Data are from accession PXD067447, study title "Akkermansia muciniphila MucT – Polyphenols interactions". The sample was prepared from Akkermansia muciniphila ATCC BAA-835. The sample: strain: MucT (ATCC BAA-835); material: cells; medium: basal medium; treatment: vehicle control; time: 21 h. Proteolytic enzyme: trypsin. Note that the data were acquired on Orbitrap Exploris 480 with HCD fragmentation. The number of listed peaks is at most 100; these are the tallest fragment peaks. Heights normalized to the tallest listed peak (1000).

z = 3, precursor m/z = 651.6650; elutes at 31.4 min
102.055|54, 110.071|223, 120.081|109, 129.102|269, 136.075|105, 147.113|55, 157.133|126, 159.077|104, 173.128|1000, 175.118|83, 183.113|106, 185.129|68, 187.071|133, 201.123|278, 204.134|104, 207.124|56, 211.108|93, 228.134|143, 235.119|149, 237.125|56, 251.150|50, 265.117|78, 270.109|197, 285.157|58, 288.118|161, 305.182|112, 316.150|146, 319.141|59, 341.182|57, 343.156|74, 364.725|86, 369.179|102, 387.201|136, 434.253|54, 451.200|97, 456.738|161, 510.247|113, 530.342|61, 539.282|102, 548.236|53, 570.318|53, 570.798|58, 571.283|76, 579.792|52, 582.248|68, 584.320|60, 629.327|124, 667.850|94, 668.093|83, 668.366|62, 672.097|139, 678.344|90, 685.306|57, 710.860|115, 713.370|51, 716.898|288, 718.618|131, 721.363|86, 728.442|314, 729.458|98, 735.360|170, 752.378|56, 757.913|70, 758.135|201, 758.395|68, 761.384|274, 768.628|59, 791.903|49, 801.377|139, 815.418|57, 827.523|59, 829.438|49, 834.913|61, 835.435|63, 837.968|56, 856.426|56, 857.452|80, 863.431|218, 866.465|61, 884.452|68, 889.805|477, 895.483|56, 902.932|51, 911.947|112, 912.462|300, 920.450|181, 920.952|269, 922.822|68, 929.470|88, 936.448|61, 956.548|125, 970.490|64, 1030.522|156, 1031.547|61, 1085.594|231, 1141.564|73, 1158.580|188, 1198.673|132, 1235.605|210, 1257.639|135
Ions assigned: 147.113 -> y1, 204.134 -> y2, 305.182 -> y3, 539.282 -> y5, 801.377 -> y7, 929.470 -> y8, 1030.522 -> y9, 1158.580 -> y10, 579.792 -> y10 2+, 1257.639 -> y11, 629.327 -> y11 2+, 710.860 -> y12 2+, 761.384 -> y13 2+, 834.913 -> y14 2+, 863.431 -> y15 2+, 920.450 -> y16 2+, 228.134 -> b2, 285.157 -> b3, 129.102 -> y1-H2O, 319.141 -> y6-NH3 2+, 1141.564 -> y10-NH3, 571.283 -> y10-NH3 2+, 752.378 -> y13-H2O 2+, 911.947 -> y16-NH3 2+, 211.108 -> b2-NH3, 120.081 -> F immonium, 136.075 -> Y immonium, 920.952 -> y16 2+ iso1
Best match: INGFTYVQTKFDYATGK 99%
Modified residues: none
Elemental formula: C91H133N21O27
Monoisotopic mass: 1951.9680 Da
Mass error: +2.7 ppm
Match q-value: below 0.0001
Protein: GGGtGRT protein (Amuc_1903, B2UNK1)
Precursor neutral mass: 1951.973 Da
Probably mixed in: SLDATVPYYRDALGLGEPHIEEVPTQKVR, charge 5, m/z 651.54; its peaks: 175.118 -> y1, 201.123 -> b2, 316.150 -> b3, 530.342 -> y4, 728.442 -> y6, 956.548 -> y8, 1085.594 -> y9, 1198.673 -> y10